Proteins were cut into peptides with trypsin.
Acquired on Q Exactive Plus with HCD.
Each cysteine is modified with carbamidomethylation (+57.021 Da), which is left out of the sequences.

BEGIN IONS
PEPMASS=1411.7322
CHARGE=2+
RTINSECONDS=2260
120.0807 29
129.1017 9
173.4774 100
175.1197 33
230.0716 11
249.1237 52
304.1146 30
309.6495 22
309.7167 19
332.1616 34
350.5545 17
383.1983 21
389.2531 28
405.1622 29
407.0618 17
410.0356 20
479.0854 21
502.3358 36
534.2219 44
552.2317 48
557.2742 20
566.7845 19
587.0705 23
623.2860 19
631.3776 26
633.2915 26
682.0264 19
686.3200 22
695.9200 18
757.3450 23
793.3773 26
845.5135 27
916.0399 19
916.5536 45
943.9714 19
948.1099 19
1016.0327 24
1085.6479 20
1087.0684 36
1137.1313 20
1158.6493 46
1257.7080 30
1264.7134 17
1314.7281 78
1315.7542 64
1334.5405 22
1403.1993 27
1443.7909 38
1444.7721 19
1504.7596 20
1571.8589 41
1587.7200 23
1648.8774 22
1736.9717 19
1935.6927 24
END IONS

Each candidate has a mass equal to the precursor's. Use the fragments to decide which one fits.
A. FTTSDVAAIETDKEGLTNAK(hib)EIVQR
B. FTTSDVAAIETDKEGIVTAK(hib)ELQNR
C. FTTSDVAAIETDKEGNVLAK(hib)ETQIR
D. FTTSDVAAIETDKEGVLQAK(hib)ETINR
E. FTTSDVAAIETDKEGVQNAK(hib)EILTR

FTTSDVAAIETDKEGVQNAK(hib)EILTR, listed as E. The b and y ions that match come to 8 for A, 8 for B, 8 for C, 9 for D and 14 for E.

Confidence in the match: very likely, 90%
What each peak is: 120.08 F immonium, 175.12 y(1), 249.12 b(2), 304.11 internal TSD, 332.16 b(3)-H2O, 389.25 y(3), 405.16 internal TTSD, 502.34 y(4), 534.22 b(5)-H2O, 552.23 b(5), 631.38 y(5), 633.29 b(6)-H2O, 793.38 b(8), 845.51 y(6), 916.55 y(7), 1158.65 y(9), 1257.71 y(10), 1314.73 y(11), 1403.20 prec-NH3++, 1443.79 y(12), 1571.86 y(13)